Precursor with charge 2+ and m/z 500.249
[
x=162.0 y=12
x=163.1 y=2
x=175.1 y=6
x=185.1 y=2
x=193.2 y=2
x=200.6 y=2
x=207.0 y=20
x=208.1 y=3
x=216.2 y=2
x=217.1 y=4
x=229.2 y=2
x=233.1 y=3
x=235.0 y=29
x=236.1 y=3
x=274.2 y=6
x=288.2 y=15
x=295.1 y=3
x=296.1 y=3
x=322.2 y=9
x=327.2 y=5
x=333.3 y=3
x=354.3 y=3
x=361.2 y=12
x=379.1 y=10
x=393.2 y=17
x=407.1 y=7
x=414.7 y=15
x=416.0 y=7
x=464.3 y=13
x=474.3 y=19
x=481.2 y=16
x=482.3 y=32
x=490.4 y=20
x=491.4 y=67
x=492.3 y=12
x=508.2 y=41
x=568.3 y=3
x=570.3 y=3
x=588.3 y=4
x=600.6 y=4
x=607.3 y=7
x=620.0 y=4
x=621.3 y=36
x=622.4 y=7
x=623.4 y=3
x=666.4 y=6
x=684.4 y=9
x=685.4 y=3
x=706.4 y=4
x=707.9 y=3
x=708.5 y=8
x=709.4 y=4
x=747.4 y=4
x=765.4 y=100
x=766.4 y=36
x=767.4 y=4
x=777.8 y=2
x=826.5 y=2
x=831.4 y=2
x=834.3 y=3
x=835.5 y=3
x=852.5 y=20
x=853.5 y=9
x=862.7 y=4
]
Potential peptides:
  FSGSIDAFR 99%
Elemental formula: C45H66N12O14; Bond coverage: 8 of 8; Order taken from the database: none
Labelled peaks:
[
x=162.0 y=12 <?>
x=163.1 y=2 <?>
x=175.1 y=6 <y1+>
x=185.1 y=2 <?>
x=193.2 y=2 <?>
x=200.6 y=2 <?>
x=207.0 y=20 <a2+>
x=208.1 y=3 <?>
x=216.2 y=2 <?>
x=217.1 y=4 <b2-H2O+>
x=229.2 y=2 <?>
x=233.1 y=3 <?>
x=235.0 y=29 <b2+>
x=236.1 y=3 <?>
x=274.2 y=6 <b3-H2O+>
x=288.2 y=15 <?>
x=295.1 y=3 <?>
x=296.1 y=3 <?>
x=322.2 y=9 <y2+>
x=327.2 y=5 <?>
x=333.3 y=3 <?>
x=354.3 y=3 <?>
x=361.2 y=12 <b4-H2O+>
x=379.1 y=10 <b4+>
x=393.2 y=17 <y3+>
x=407.1 y=7 <?>
x=414.7 y=15 <?>
x=416.0 y=7 <?>
x=464.3 y=13 <?>
x=474.3 y=19 <b5-H2O+>
x=481.2 y=16 <?>
x=482.3 y=32 <?>
x=490.4 y=20 <?>
x=491.4 y=67 <precursor-H2O++>
x=492.3 y=12 <?>
x=508.2 y=41 <y4+>
x=568.3 y=3 <?>
x=570.3 y=3 <?>
x=588.3 y=4 <?>
x=600.6 y=4 <?>
x=607.3 y=7 <b6+>
x=620.0 y=4 <?>
x=621.3 y=36 <y5+>
x=622.4 y=7 <y5+ M+1>
x=623.4 y=3 <?>
x=666.4 y=6 <?>
x=684.4 y=9 <?>
x=685.4 y=3 <?>
x=706.4 y=4 <?>
x=707.9 y=3 <?>
x=708.5 y=8 <y6+>
x=709.4 y=4 <y6+ M+1>
x=747.4 y=4 <y7-H2O+>
x=765.4 y=100 <y7+>
x=766.4 y=36 <y7+ M+1>
x=767.4 y=4 <?>
x=777.8 y=2 <?>
x=826.5 y=2 <?>
x=831.4 y=2 <?>
x=834.3 y=3 <y8-H2O+>
x=835.5 y=3 <?>
x=852.5 y=20 <y8+>
x=853.5 y=9 <y8+ M+1>
x=862.7 y=4 <?>
]

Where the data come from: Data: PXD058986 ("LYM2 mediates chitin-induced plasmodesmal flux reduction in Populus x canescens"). The analysed material came from Populus tremula x Populus alba. Experimental condition: strain: INRA 717-1B4; material: leaf; extract: chitin bead affinity pull-down, SDS-PAGE gel slice in-gel tryptic digest. The sample was digested using trypsin. The peptides were measured on LTQ Orbitrap Velos. Fragment m/z values are accurate only to about 0.5.